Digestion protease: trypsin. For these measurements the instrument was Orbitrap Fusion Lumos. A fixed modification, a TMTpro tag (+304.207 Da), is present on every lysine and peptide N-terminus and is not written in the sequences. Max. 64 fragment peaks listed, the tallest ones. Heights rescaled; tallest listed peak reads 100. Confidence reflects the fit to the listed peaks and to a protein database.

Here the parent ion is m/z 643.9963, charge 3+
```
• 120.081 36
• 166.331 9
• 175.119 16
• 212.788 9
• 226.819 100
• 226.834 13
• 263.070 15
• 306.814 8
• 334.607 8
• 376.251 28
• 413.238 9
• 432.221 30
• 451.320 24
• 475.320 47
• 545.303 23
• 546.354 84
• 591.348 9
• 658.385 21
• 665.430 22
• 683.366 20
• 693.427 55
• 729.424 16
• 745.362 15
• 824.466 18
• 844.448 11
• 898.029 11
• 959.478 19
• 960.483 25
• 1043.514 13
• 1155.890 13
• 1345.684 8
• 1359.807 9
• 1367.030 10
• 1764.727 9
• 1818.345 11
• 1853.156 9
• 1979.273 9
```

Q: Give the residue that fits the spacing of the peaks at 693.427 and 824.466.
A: The spacing comes out at 131.039. That corresponds to methionine (M), residue mass 131.040.

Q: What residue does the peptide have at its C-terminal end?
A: Arginine, i.e. R.

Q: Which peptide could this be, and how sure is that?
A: AVAFMM[+15.9949]DDALLAGER - high

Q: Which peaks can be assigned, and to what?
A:
  546.354 b3
  693.427 b4
  475.320 b2
  120.081 immonium F
  432.221 y4
  376.251 b1
  545.303 y5
  665.430 a4
  658.385 y6
  959.478 y9
  824.466 b5
  729.424 y7
  175.119 y1
  263.070 int(M[+15.9949]D)
  844.448 y8
  413.238 int(DALL)

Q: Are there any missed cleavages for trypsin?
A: No missed sites.

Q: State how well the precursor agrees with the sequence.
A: The m/z should be 643.9960 in theory, so the error is +0.5 ppm.

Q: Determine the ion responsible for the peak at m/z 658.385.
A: mz=658.385; ion=y6; description=the last 6 residues (LLAGER), charge 1+